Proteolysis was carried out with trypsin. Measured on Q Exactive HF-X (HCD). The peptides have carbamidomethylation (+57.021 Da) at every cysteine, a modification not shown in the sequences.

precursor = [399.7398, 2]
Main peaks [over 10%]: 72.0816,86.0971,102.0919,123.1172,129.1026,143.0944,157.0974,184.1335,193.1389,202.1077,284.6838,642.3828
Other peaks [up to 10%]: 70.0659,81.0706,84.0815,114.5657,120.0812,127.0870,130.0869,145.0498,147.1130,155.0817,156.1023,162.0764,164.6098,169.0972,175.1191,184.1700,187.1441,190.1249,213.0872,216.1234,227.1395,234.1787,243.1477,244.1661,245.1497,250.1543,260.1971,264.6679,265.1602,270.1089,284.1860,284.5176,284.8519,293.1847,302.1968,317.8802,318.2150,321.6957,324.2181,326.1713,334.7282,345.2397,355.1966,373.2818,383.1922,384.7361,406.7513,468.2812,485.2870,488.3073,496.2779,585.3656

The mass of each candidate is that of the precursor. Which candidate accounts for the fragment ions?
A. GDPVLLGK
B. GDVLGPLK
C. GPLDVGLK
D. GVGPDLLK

GVGPDLLK (D). In terms of matched b and y ions, the counts are 2 for A, 2 for B, 4 for C and 9 for D.

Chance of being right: 0.99
Labelled peaks: imm. P (70.07) | imm. V (72.08) | imm. K-NH3 (84.08) | imm. L/I (86.10) | a2 (129.10) | y1-NH3 (130.09) | y1 (147.11) | b2 (157.10) | y2 (260.20) | GPD internal (270.11) | y5 2+ (293.18) | y6 2+ (321.70) | PDL internal (326.17) | y3 (373.28) | GPDL internal (383.19) | y4 (488.31) | y5 (585.37) | y6 (642.38)